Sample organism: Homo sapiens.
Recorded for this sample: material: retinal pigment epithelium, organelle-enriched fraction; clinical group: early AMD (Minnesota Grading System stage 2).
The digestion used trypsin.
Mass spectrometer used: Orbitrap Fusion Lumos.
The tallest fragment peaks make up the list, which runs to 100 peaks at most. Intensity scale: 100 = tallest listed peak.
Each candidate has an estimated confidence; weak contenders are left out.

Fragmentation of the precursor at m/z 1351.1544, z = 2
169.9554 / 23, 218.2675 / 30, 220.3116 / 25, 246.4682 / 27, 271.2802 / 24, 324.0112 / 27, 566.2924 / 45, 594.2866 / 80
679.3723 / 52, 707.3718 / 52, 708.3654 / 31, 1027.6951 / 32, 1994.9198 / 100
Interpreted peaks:
  1994.92 y17+
  594.29 b5+
  707.37 b6+
  566.29 a5+
  679.37 a6+
Shortlist:
1) DILDHLPAEVQEDYGQDYILAQR, low